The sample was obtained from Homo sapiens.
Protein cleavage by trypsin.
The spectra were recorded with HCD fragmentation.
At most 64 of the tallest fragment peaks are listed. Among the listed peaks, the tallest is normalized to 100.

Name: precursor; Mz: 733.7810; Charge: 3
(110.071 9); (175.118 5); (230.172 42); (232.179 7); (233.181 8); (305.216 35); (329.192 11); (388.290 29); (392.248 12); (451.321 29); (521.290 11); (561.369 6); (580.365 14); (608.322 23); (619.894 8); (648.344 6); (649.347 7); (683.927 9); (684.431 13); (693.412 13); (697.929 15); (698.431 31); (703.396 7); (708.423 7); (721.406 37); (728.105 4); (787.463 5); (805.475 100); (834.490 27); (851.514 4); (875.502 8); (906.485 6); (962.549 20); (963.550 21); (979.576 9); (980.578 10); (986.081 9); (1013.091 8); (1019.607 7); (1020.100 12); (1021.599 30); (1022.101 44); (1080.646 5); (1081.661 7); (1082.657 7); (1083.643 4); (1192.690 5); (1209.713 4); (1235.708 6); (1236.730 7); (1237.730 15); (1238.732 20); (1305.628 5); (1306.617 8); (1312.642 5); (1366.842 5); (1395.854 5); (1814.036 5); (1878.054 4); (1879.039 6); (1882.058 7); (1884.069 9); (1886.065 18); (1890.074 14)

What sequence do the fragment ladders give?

The precursor, m/z 733.7810 with charge state 3+, has neutral mass 2198.321 Da.

The y-ion series, read from the C-terminus, with a start of 19.018 (water plus a proton):
y1 451.321: +432.303 = K(+304.21)
y2 580.365: +129.044 = E
y3 708.423: +128.058 = Q
y4 805.475: +97.052 = P
Going from the last y ion to the whole peptide (MH+): 1393.85 = a stretch of undetermined residues

b ladder (N-terminus first), start = proton (1.007):
b1 392.248: +391.241 = S with the terminal +304.21
b2 521.290: +129.042 = E
b3 608.322: +87.032 = S
b4 721.406: +113.084 = L/I
b5 834.490: +113.084 = L/I
b6 962.549: +128.059 = Q

b 962.549 plus y 805.475 differs from the neutral mass plus two protons by 432.31 = K(+304.21)

Calculated mass 2198.309 Da; matched peptide (+304.21)-SESLIQK(+304.21)PQEK(+304.21). The steps do not tell L from I, so the letters chosen there are not shown by the ladders.

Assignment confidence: high, 99%
Annotated peaks: y1 = 451.321, y2 = 580.365, y3 = 708.423, y4 = 805.475, b1 = 392.248, b2 = 521.290, b3 = 608.322, b4 = 721.406, b5 = 834.490, b6 = 962.549, b7 2+ = 697.929, y4-H2O = 787.463, b4-H2O = 703.396, a4 = 693.412, parent-NH3 3+ = 728.105, intact tag = 305.216, b6 isotope = 963.550